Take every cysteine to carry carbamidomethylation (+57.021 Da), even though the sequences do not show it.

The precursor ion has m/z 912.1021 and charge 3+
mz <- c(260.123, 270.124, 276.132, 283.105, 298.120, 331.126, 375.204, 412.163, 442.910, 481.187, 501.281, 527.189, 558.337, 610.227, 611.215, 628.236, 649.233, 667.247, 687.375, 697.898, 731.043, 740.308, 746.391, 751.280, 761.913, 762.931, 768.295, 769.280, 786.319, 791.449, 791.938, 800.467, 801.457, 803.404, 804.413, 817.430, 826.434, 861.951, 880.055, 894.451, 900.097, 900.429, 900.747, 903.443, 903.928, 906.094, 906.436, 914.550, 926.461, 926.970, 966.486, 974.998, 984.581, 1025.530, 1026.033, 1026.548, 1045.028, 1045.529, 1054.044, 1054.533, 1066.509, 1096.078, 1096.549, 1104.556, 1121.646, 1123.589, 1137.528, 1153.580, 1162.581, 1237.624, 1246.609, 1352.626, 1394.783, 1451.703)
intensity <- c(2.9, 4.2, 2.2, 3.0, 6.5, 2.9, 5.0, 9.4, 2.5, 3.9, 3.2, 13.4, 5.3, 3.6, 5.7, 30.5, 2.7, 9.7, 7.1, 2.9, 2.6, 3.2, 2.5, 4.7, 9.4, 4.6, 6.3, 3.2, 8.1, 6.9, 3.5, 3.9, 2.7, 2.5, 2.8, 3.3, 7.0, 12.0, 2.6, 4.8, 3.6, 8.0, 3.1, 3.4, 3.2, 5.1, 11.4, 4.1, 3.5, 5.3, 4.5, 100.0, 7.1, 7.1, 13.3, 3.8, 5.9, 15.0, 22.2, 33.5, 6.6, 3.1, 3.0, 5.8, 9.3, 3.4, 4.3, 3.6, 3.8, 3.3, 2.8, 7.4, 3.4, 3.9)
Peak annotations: 260.12 (internal-TGT); 270.12 (a_2); 298.12 (b_2); 331.13 (internal-NDT); 412.16 (b_3); 527.19 (b_4); 558.34 (y_5); 610.23 (b_5-H2O); 611.22 (b_5-NH3); 628.24 (b_5); 667.25 (b_6-H2O); 687.38 (y_6); 761.91 (y_14^2); 768.30 (b_7-H2O); 769.28 (b_7-NH3); 786.32 (b_7); 800.47 (y_7); 817.43 (y_15-H2O^2); 826.43 (y_15^2); 861.95 (y_16^2); 906.09 (prec-H2O^3); 906.44 (prec-NH3^3); 926.46 (y_17^2); 926.97 (y_17^2 iso1); 966.49 (y_18-NH3^2); 975.00 (y_18^2); 984.58 (y_9); 1025.53 (y_19^2); 1026.03 (y_19^2 iso1); 1045.03 (y_20-H2O^2); 1045.53 (y_20-NH3^2); 1054.04 (y_20^2); 1104.56 (y_21^2); 1121.65 (y_10); 1153.58 (y_22-NH3^2); 1394.78 (y_12)
What it could be: {"[Gln->pyro-Glu]-QWNDTGTPEAEGACLHALIEAQALR": 0.99}
Mods: cyclisation to pyroglutamate on the N-terminus
Calculated mass: 2733.2817 Da
Error: +1.0 ppm
Matched intensity: 69%
Backbone bonds with an ion: 16 of 24
Protein: Non-ribosomal peptide synthetase (MXAN_4296, Q1D4F2)
Protein positions: 518-542
Precursor neutral mass: 2733.284 Da

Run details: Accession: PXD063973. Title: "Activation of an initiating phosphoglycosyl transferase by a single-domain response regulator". Species of origin: Myxococcus xanthus DK 1622. Sample details: strain: DK1622 background; material: cells. Peptides were produced with trypsin as the protease. For these measurements the instrument was Orbitrap Exploris 480 and fragmentation was done by HCD.